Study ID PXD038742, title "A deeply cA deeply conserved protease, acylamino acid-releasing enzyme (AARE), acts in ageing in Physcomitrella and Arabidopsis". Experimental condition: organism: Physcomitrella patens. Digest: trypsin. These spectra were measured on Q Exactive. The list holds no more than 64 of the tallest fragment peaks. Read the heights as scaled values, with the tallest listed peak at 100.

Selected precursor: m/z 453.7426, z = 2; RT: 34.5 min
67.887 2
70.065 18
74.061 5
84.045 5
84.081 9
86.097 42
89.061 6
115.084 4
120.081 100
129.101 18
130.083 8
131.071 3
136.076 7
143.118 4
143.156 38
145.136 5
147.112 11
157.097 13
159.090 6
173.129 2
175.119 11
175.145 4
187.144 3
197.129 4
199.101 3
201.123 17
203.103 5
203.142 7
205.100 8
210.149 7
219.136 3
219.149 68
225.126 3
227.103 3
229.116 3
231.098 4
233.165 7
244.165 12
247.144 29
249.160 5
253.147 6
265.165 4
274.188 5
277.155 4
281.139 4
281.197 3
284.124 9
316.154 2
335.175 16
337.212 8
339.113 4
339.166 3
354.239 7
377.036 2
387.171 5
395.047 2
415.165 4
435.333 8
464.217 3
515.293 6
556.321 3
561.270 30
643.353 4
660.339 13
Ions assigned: y1 +K at 147.112, y3 +GM at 335.175, y4 +E at 464.217, y5 +P at 561.270, y5^2 at 281.139, y6 +V at 660.339, b2 +FV at 247.144, y1-H2O at 129.101, a2 at 219.149, int(VP) at 197.129, int(PE) at 227.103, int(PEG) at 284.124, int(PEGM) at 415.165, P immonium at 70.065, E-H2O immonium at 84.045, K-NH3 immonium at 84.081, F immonium at 120.081
Best hit: FVVPEGMK, almost certain, 98%
PTMs: none; Formula: C42H67N9O11S; Theoretical neutral mass: 905.4681 Da; Explained intensity: 52%; Backbone bonds with an ion: 5 of 7; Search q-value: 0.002; Neutral mass: 905.471 Da